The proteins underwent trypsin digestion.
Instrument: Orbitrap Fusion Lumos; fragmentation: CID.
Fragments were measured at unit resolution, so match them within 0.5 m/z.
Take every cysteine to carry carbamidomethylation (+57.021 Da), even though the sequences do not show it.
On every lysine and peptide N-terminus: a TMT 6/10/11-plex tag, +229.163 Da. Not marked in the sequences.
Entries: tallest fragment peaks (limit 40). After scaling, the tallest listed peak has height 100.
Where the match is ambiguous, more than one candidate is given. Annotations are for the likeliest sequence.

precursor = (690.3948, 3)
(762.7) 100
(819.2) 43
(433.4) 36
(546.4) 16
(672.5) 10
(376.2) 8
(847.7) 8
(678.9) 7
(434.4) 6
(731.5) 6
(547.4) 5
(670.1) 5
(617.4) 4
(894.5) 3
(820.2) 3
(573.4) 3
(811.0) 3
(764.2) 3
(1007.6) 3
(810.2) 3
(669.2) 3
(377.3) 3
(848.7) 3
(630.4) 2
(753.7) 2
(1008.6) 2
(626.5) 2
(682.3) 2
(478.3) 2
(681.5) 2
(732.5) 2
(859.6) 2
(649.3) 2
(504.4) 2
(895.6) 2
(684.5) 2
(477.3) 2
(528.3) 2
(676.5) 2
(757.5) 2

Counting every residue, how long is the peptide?
14 amino acid residues.

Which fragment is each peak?
376.2 y1, 433.4 y2, 546.4 y3, 617.4 y4, 894.5 b5, 1007.6 b6, 626.5 b8^2+, 762.7 b11^2+, 819.2 b12^2+, 377.3 y1 M+1, 434.4 y2 M+1, 547.4 y3 M+1, 895.6 b5 M+1, 1008.6 b6 M+1

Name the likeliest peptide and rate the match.
#1 QFLLYLDESNALGK (prob. 99%)

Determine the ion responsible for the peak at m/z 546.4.
The peak at m/z 546.4 belongs to y3, i.e. the last 3 residues (LGK), charge 1+.